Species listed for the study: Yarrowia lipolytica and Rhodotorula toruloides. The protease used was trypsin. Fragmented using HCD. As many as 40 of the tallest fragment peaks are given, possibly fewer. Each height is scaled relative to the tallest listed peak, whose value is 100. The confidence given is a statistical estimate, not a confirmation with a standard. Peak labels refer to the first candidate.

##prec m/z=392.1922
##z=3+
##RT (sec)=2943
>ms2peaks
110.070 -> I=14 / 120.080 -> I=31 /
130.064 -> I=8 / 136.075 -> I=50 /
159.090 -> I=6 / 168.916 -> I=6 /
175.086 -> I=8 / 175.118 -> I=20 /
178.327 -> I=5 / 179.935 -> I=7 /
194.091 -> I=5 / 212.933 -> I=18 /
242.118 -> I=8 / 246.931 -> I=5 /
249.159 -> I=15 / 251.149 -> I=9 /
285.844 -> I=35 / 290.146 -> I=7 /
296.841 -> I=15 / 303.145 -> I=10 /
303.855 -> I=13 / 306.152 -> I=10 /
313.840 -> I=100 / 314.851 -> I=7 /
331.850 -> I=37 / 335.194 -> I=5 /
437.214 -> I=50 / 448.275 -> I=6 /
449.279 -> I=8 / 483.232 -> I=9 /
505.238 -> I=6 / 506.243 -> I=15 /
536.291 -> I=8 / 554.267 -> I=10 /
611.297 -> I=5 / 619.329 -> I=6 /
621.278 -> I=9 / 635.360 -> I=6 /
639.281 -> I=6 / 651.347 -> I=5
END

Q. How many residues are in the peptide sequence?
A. Residue count: 9.

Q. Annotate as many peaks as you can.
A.
mz,ion
437.214,y3
120.080,imm(F)
175.118,y1
110.070,imm(H)
621.278,b5-H2O
251.149,b2
536.291,y4
290.146,y2
159.090,imm(W)
639.281,b5

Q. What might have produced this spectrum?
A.
  LHDSWVFDR (prob. 99%)

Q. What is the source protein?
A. Peptidyl-prolyl cis-trans isomerase (RHTO0S_02e15324g, A0A061AK44, Rhodotorula toruloides), residues 329 to 337 (other genes whose proteins hold it: 1).

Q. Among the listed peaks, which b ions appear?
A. b2 and b5.